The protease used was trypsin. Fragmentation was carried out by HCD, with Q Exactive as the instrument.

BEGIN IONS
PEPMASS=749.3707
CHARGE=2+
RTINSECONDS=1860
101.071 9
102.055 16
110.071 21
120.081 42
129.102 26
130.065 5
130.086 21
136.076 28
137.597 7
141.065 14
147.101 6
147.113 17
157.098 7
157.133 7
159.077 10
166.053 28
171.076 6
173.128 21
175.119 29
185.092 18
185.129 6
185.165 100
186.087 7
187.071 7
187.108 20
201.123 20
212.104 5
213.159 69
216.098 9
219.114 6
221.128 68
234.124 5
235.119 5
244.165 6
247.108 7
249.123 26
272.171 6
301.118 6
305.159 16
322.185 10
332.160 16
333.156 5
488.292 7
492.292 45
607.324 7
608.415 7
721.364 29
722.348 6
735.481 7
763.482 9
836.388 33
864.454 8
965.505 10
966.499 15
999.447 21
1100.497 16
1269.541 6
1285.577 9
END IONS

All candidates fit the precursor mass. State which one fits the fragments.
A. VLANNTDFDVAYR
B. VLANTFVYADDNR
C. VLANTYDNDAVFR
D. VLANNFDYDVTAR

(C)
The b and y ion matches total 4 for A, 5 for B, 10 for C and 4 for D.

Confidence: 99%
Peak identities:
imm(F): 120.081
imm(Y): 136.076
LA-CO internal: 157.133
DA-CO internal: 159.077
y1: 175.119
LA internal: 185.129
a2: 185.165
AN internal: 186.087
DA internal: 187.071
b2: 213.159
NT internal: 216.098
y2-NH3: 305.159
y2: 322.185
y4: 492.292
y5: 607.324
y6: 721.364
y7: 836.388
y8: 999.447
y9: 1100.497
y11: 1285.577